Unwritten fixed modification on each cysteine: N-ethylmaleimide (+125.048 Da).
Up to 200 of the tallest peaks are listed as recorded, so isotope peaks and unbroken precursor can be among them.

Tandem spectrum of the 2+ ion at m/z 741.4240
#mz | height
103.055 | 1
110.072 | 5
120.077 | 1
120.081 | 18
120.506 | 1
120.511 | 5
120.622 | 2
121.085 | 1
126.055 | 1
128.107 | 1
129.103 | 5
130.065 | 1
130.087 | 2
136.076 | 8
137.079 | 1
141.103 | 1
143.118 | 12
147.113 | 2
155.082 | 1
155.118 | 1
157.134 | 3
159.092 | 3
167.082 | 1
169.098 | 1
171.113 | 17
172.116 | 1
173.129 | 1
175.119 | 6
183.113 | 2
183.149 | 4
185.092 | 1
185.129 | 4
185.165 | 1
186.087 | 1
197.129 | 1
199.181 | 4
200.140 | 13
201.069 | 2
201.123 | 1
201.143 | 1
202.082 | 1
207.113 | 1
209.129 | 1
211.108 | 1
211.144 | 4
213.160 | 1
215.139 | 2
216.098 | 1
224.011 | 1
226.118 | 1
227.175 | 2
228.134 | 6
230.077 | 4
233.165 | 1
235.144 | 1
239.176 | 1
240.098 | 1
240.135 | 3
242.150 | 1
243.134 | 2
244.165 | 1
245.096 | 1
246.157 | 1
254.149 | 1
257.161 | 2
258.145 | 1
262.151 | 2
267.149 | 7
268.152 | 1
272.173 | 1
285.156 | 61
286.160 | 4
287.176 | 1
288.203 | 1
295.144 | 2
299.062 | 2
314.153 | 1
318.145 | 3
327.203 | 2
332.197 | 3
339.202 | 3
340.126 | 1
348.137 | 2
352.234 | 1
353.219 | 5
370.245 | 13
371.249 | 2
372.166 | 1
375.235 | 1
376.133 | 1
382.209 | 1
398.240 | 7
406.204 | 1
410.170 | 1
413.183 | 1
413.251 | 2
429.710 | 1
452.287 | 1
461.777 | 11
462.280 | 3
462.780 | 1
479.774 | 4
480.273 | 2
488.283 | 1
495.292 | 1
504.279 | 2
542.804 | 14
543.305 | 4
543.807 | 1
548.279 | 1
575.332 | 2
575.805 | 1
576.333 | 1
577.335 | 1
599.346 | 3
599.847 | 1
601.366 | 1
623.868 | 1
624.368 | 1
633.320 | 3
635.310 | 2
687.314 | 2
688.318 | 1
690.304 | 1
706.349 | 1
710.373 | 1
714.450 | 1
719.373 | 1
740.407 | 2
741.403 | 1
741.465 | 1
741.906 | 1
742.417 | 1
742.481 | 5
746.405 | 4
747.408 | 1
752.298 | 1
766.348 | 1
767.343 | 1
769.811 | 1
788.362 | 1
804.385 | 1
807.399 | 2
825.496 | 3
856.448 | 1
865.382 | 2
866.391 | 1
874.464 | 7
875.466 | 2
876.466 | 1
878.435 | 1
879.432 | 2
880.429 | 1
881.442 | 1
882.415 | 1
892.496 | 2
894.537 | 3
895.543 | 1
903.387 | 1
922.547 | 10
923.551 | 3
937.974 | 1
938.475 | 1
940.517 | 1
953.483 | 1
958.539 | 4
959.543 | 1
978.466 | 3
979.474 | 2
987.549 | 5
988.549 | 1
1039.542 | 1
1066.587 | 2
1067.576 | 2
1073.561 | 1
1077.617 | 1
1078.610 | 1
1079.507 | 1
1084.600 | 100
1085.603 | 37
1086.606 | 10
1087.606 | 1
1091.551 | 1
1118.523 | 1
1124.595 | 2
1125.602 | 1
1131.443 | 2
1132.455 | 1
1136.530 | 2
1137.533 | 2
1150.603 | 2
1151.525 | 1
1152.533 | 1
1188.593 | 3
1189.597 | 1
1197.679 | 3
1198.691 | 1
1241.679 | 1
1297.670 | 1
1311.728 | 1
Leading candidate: GLNIPIQLEELSR, 90%
Modifications: none
Calculated mass: 1480.8249 Da
Precursor error: +5.7 ppm
Cleavages seen: 11 of 12
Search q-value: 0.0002
Source protein: Lysine-specific demethylase 5 (Kdm5, Q9VMJ7)
Protein's organism: Drosophila melanogaster
Residues whose order the peaks leave open: G1-L2
Peak labels:
175.119  y1
262.151  y2
375.235  y3
504.279  y4
633.320  y5
746.405  y6
874.464  y7
987.549  y8
1084.600  y9
542.804  y9^2+
1197.679  y10
599.346  y10^2+
1311.728  y11
171.113  b2
285.156  b3
398.240  b4
495.292  b5
856.448  y7-H2O
1066.587  y9-H2O
1067.576  y9-NH3
143.118  a2
257.161  a3
370.245  a4
173.129  int(LS-CO)
183.113  int(LS-H2O)
183.149  int(IP-CO)
200.140  int(LN-CO)
201.123  int(LS)
211.144  int(IP)
215.139  int(LE-CO)
228.134  int(LN)
242.150  int(IQ)
243.134  int(LE)
339.202  int(PIQ)
452.287  int(IPIQ)
710.373  int(PIQLEE)
172.116  b2 iso1
201.143  int(LN-CO) iso1
286.160  b3 iso1
371.249  a4 iso1
543.305  y9^2+ iso1
543.807  y9^2+ iso2
599.847  y10^2+ iso1
747.408  y6 iso1
875.466  y7 iso1
876.466  y7 iso2
988.549  y8 iso1
1085.603  y9 iso1
1086.606  y9 iso2
1087.606  y9 iso3
1198.691  y10 iso1
Probably co-isolated: FFDDPM[+15.9949]LLELAR [z=2] - y2 246.157, b2 295.144, b3 410.170, y4 488.283, y5 601.366, y6 714.450, y8 958.539, y9 1073.561, y10 1188.593

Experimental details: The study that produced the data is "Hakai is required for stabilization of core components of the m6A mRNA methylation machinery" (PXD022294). In terms of species, the sample is from Drosophila melanogaster. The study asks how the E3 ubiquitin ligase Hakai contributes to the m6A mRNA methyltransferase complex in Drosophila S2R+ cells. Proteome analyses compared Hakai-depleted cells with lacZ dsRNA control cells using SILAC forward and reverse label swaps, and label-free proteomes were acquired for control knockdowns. Experimental condition: strain: S2R+; material: cells; genotype: control knockdown (lacZ dsRNA). Protease for the digest: trypsin. The fragmentation method was HCD, and the measurements were made on Q Exactive Plus.